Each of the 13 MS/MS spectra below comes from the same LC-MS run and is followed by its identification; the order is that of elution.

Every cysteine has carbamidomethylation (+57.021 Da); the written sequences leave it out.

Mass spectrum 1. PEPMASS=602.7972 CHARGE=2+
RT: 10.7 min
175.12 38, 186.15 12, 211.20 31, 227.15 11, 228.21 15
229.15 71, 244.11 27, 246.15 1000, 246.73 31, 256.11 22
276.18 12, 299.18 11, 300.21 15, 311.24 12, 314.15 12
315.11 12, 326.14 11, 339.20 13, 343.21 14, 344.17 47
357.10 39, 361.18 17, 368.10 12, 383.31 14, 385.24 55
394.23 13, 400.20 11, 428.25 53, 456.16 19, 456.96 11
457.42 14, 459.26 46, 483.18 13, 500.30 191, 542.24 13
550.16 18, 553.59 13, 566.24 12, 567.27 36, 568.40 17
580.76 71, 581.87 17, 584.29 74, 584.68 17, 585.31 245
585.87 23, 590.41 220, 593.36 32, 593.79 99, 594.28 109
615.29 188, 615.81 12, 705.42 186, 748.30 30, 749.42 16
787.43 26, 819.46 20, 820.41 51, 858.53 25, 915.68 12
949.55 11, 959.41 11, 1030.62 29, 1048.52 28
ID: RVEDDTAATAR (confident)
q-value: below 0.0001; Source protein: Translation initiation factor IF-2, chloroplastic (AB1Y20_008484, A0AB34IRM9); Residues whose order the peaks leave open: T6-A7
What each peak is:
* 175.12 = y1+
* 246.15 = y2+
* 590.41 = y6+
* 705.42 = y7+
* 820.41 = y8+
* 1048.52 = y10+
* 256.11 = b2+
* 385.24 = b3+
* 500.30 = b4+
* 615.29 = b5+
* 787.43 = b7+
* 858.53 = b8+
* 229.15 = y2-NH3+
* 344.17 = y7-H2O++
* 593.79 = p-H2O++

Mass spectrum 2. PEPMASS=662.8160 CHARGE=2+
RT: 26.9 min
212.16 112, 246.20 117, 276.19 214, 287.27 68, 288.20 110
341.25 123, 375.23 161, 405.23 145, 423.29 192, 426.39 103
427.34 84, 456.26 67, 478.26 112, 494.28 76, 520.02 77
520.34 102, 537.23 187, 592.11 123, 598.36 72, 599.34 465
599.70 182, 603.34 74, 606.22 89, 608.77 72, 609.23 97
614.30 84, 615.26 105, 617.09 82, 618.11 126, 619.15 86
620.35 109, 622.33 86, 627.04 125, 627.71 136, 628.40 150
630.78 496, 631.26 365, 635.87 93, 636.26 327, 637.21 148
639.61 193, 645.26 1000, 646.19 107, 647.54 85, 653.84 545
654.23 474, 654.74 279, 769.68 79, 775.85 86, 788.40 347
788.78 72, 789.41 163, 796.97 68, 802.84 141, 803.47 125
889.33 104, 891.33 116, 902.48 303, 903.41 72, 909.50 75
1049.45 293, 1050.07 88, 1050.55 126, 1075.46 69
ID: M[+15.9949]KFNPNVSSER (probable)
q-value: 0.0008; Source protein: KOW domain-containing protein (AB1Y20_018822, A0AB34JSG5); Residues whose order the peaks leave open: M1-K2, P5-V7, S8-R11
What each peak is:
* 478.26 = y4+
* 788.40 = y7+
* 902.48 = y8+
* 1049.45 = y9+
* 276.19 = b2+
* 423.29 = b3+
* 537.23 = b4+
* 287.27 = y2-NH3+
* 405.23 = b3-H2O+
* 520.34 = b4-NH3+
* 653.84 = p-H2O++
* 903.41 = y8+ iso1

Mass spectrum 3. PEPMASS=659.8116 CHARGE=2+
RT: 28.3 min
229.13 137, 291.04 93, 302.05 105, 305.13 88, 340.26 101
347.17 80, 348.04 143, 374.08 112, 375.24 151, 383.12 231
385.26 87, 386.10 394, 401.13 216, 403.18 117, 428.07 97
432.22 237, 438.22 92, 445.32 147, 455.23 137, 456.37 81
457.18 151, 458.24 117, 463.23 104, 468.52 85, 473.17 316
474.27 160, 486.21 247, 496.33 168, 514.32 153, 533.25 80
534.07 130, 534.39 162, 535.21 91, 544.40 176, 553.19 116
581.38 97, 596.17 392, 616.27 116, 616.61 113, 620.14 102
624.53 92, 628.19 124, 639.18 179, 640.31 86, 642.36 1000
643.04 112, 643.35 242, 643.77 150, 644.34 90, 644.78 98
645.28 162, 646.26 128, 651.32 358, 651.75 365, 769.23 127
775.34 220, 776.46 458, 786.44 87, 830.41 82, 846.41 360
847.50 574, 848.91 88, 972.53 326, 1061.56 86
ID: GSNDVALQADGSGK (confident)
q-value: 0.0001; Residues whose order the peaks leave open: G1-D4, L7-A9, S12-K14
What each peak is:
* 291.04 = y3+
* 348.04 = y4+
* 463.23 = y5+
* 775.34 = y8+
* 846.41 = y9+
* 374.08 = b4+
* 473.17 = b5+
* 645.28 = y7-NH3+
* 455.23 = b5-H2O+
* 651.75 = p-NH3++

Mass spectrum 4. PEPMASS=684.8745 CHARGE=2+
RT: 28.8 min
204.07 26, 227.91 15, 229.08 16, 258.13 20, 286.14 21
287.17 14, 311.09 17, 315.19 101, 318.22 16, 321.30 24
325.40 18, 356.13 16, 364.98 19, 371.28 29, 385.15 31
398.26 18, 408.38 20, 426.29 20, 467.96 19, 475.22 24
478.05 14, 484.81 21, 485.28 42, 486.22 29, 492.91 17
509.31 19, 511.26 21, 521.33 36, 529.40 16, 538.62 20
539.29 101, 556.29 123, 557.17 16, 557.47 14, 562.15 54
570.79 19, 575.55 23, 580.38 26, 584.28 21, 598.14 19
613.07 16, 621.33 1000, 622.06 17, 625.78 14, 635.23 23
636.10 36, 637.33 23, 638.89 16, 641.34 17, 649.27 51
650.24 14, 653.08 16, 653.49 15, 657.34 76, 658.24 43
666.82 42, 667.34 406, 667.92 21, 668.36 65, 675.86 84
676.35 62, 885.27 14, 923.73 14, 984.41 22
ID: VEGVQAKPELNGK (probable)
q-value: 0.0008; Source protein: Kinesin light chain (AB1Y20_016335, A0AB34IDV8); Residues whose order the peaks leave open: V1-G3, Q5-A6, P8-N11, G12-K13
What each peak is:
* 204.07 = y2+
* 657.34 = y6+
* 984.41 = y9+
* 286.14 = b3+
* 385.15 = b4+
* 584.28 = b6+
* 485.28 = a5+
* 556.29 = a6+
* 675.86 = p-H2O++
* 658.24 = y6+ iso1

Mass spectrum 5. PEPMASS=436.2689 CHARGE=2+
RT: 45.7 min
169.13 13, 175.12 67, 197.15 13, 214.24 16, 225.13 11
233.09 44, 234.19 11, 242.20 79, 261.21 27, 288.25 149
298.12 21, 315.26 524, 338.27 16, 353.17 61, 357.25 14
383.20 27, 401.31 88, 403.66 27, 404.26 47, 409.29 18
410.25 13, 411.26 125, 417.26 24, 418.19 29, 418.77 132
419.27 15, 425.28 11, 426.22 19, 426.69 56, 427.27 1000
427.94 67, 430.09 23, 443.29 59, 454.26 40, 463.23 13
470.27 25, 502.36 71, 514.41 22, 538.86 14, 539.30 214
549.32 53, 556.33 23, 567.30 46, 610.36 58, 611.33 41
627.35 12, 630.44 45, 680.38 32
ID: QLQTIIR (confident)
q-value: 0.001; Source protein: Importin N-terminal domain-containing protein (AB1Y20_007671, A0AB34IY86); Residues whose order the peaks leave open: Q1-L2
What each peak is:
* 175.12 = y1+
* 288.25 = y2+
* 401.31 = y3+
* 502.36 = y4+
* 630.44 = y5+
* 242.20 = b2+
* 353.17 = b3-NH3+
* 454.26 = b4-NH3+
* 567.30 = b5-NH3+
* 680.38 = b6-NH3+
* 443.29 = a4+
* 556.33 = a5+
* 427.27 = p-H2O++

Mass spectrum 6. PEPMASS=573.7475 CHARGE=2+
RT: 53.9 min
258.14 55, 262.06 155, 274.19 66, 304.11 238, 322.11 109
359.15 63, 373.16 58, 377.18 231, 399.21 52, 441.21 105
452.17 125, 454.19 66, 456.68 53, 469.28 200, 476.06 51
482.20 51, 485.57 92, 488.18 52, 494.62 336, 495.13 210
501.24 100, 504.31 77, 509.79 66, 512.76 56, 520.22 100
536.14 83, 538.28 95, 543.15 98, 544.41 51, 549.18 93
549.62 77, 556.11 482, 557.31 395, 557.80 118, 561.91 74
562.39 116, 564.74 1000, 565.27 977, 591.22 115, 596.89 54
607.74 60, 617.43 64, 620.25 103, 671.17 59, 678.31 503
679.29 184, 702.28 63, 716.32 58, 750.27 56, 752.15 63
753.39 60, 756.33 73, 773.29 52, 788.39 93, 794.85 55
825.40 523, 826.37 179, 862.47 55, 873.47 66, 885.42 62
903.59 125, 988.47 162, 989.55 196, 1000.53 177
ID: GTYFSDVDDK (confident)
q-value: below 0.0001; Source protein: Protein-tyrosine-phosphatase (AB1Y20_000411, A0AB34KAD0); Residues whose order the peaks leave open: G1-T2
What each peak is:
* 262.06 = y2+
* 377.18 = y3+
* 591.22 = y5+
* 678.31 = y6+
* 825.40 = y7+
* 988.47 = y8+
* 494.62 = y8++
* 322.11 = b3+
* 469.28 = b4+
* 556.11 = b5+
* 671.17 = b6+
* 885.42 = b8+
* 1000.53 = b9+
* 359.15 = y3-H2O+
* 304.11 = b3-H2O+
* 452.17 = b4-NH3+
* 538.28 = b5-H2O+
* 441.21 = a4+
* 564.74 = p-H2O++
* 679.29 = y6+ iso1
* 826.37 = y7+ iso1

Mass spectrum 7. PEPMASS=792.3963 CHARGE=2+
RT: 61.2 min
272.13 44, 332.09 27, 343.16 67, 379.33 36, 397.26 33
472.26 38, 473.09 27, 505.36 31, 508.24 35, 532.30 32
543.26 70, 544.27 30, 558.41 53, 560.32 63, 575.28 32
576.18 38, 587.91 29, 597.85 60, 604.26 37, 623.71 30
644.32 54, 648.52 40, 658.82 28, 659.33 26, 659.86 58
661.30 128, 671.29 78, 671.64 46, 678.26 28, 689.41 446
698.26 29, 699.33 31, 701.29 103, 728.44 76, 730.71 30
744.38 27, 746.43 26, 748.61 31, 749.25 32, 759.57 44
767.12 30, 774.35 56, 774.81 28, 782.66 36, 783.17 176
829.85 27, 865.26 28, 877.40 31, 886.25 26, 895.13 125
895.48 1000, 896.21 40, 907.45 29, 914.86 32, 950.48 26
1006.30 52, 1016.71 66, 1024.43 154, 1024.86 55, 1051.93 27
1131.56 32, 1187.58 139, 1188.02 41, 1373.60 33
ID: LPSVYEPPPPSSDAK (probable)
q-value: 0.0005; Source protein: Magnesium transporter (AB1Y20_021554, A0AB34JMI6); Residues whose order the peaks leave open: L1-P2, S3-V4, P10-K15
What each peak is:
* 604.26 = y6+
* 701.29 = y7+
* 895.48 = y9+
* 1024.43 = y10+
* 1187.58 = y11+
* 1373.60 = y13+
* 397.26 = b4+
* 560.32 = b5+
* 689.41 = b6+
* 877.40 = y9-H2O+
* 379.33 = b4-H2O+
* 671.29 = b6-H2O+
* 532.30 = a5+
* 661.30 = a6+
* 783.17 = p-H2O++

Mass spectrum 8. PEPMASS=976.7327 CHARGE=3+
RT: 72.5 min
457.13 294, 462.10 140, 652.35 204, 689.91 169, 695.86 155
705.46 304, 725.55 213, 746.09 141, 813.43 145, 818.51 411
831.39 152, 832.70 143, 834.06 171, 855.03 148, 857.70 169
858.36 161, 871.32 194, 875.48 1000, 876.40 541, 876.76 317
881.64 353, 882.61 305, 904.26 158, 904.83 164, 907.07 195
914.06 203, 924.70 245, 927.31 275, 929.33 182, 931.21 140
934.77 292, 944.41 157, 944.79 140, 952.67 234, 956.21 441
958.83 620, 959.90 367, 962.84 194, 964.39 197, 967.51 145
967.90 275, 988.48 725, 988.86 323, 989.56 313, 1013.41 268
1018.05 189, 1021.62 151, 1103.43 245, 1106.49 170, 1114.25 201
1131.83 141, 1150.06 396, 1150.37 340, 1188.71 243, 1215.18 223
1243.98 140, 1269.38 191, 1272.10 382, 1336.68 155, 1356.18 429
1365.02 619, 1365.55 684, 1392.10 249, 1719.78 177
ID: AQGEDEAEDDGEAEEQEEETLDFSKK (probable)
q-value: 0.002; Source protein: Translation initiation factor IF2/IF5 domain-containing protein (AB1Y20_003655, A0AB34J7V1); Residues whose order the peaks leave open: A1-Q2, G3-E4, D5-E6, A7-D10, G11-E18, E19-K26
What each peak is:
* 967.51 = y8+
* 934.77 = y16++
* 1150.06 = y20++
* 1272.10 = y22++
* 1365.55 = y24++
* 927.31 = b9-H2O+
* 1336.68 = y23++ or y11-NH3+

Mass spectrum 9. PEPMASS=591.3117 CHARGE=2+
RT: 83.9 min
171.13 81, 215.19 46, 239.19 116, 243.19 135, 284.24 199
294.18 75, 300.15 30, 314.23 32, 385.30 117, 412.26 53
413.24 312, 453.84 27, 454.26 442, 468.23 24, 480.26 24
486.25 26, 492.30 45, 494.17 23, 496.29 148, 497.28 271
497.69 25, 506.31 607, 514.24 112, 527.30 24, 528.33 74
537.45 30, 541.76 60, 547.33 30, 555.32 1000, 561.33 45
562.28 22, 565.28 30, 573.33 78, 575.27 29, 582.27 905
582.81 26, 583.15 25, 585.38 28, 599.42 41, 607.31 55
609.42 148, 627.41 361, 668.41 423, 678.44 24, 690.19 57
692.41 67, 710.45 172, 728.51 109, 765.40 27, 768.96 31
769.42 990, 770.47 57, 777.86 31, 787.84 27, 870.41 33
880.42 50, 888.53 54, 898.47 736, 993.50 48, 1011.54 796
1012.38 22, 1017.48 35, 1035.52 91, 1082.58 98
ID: VALETLTCFK (confident)
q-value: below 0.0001; Source protein: Delta-aminolevulinic acid dehydratase (AB1Y20_021214, A0AB34JJ04); Residues whose order the peaks leave open: none
What each peak is:
* 294.18 = y2+
* 454.26 = y3+
* 555.32 = y4+
* 668.41 = y5+
* 769.42 = y6+
* 898.47 = y7+
* 1011.54 = y8+
* 506.31 = y8++
* 1082.58 = y9+
* 541.76 = y9++
* 171.13 = b2+
* 284.24 = b3+
* 413.24 = b4+
* 514.24 = b5+
* 627.41 = b6+
* 728.51 = b7+
* 888.53 = b8+
* 1035.52 = b9+
* 880.42 = y7-H2O+
* 993.50 = y8-H2O+
* 496.29 = b5-H2O+
* 609.42 = b6-H2O+
* 710.45 = b7-H2O+
* 870.41 = b8-H2O+
* 1017.48 = b9-H2O+
* 599.42 = a6+
* 385.30 = a4+ or y6++
* 497.28 = y8-H2O++ or b5-NH3+
* 582.27 = p-H2O++
* 770.47 = y6+ iso1
* 1012.38 = y8+ iso1

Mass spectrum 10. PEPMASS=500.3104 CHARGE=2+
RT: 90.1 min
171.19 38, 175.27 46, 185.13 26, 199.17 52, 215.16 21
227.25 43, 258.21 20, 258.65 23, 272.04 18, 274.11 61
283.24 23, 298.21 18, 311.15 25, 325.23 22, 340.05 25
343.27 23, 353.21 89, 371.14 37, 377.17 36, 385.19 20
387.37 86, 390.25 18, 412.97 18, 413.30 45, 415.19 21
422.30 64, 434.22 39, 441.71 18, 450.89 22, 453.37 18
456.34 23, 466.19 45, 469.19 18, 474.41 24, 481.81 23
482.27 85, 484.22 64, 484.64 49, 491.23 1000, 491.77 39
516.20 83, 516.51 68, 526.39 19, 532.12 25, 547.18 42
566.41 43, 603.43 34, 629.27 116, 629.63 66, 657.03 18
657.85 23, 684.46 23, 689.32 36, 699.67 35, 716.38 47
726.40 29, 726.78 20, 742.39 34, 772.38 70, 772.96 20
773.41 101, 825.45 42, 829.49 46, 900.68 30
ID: VGTLLELVR (probable)
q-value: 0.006; Source protein: DUF1995 domain-containing protein (AB1Y20_020456, A0AB34JXM2); Residues whose order the peaks leave open: G2-T3
What each peak is:
* 175.27 = y1+
* 274.11 = y2+
* 387.37 = y3+
* 516.20 = y4+
* 629.27 = y5+
* 900.68 = y8+
* 258.21 = b3+
* 371.14 = b4+
* 484.22 = b5+
* 726.40 = b7+
* 353.21 = b4-H2O+
* 491.23 = p-H2O++

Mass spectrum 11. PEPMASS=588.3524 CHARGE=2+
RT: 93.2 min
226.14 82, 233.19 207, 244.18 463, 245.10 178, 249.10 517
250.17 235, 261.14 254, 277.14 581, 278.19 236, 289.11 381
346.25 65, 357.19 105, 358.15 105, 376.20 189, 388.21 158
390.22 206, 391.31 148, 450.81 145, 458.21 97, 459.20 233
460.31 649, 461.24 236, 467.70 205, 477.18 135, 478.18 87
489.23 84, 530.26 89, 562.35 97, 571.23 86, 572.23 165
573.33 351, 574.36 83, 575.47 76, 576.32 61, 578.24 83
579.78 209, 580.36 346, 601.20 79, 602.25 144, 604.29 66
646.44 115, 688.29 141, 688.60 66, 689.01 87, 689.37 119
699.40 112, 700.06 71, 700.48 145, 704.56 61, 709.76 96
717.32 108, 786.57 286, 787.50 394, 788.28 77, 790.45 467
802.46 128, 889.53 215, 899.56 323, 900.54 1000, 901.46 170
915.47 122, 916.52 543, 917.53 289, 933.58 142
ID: YLLSLGATLPK (confident)
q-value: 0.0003; Source protein: STI1 domain-containing protein (AB1Y20_020368, A0AB34JXE8); Residues whose order the peaks leave open: Y1-L2, L5-A7, P10-K11
What each peak is:
* 244.18 = y2+
* 357.19 = y3+
* 458.21 = y4+
* 699.40 = y7+
* 786.57 = y8+
* 899.56 = y9+
* 277.14 = b2+
* 390.22 = b3+
* 477.18 = b4+
* 226.14 = y2-H2O+
* 459.20 = b4-H2O+
* 700.48 = b7-H2O+
* 249.10 = a2+

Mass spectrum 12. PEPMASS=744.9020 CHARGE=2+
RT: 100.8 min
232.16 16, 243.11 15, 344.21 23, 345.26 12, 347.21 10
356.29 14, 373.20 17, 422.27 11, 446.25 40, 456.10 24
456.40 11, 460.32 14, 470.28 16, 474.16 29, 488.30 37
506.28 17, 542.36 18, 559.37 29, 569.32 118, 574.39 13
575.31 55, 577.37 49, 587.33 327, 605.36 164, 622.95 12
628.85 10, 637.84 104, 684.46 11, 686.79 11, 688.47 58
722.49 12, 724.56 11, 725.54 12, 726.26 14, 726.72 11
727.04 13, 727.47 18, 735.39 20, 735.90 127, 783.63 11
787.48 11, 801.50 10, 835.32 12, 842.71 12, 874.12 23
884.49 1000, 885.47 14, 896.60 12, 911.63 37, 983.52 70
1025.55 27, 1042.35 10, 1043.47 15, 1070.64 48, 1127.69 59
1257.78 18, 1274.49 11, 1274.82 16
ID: LTFGSVPVLEVDGR (confident)
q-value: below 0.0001; Source protein: Glutathione transferase (AB1Y20_017366, A0AB34JK07); Residues whose order the peaks leave open: L1-T2, P7-L9, V11-R14
What each peak is:
* 446.25 = y4+
* 575.31 = y5+
* 884.49 = y8+
* 983.52 = y9+
* 1070.64 = y10+
* 1127.69 = y11+
* 637.84 = y12++
* 605.36 = b6+
* 344.21 = b3-H2O+
* 488.30 = b5-H2O+
* 587.33 = b6-H2O+
* 1025.55 = b10-H2O+
* 577.37 = a6+
* 735.90 = p-H2O++
* 885.47 = y8+ iso1

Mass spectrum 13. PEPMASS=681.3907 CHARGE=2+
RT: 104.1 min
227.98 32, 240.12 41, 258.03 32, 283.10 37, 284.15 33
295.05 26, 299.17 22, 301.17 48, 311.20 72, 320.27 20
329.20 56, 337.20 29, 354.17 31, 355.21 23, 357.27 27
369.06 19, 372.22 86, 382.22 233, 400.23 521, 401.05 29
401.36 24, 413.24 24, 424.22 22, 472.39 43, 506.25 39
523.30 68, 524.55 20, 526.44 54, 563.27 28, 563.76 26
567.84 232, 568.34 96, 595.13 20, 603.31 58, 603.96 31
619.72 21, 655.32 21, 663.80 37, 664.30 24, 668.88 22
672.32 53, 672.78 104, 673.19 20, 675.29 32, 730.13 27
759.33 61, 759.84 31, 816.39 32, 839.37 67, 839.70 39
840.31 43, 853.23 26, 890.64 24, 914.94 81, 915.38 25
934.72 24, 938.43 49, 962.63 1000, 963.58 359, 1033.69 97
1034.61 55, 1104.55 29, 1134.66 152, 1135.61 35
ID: GVTAAPPLFFITK (probable)
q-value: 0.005; Source protein: Nuclear pore protein (AB1Y20_005411, A0AB34J3A4); Residues whose order the peaks leave open: G1-T3, P6-L8, F9-K13
What each peak is:
* 655.32 = y5+
* 962.63 = y8+
* 1033.69 = y9+
* 1104.55 = y10+
* 258.03 = b3+
* 329.20 = b4+
* 400.23 = b5+
* 240.12 = b3-H2O+
* 311.20 = b4-H2O+
* 382.22 = b5-H2O+
* 301.17 = a4+
* 372.22 = a5+
* 401.05 = b5+ iso1
* 963.58 = y8+ iso1
* 1034.61 = y9+ iso1

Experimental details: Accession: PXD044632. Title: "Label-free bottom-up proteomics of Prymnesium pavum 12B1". The sample was obtained from Prymnesium parvum. Experimental condition: strain: 12B1; material: lyophilized cell pellet; extract: tryptic peptides (urea/SDS lysate). The peptides result from digestion with trypsin. Mass spectrometer: Orbitrap Fusion. Fragmentation method: CID. MS2 resolution: low (0.5 m/z tolerance).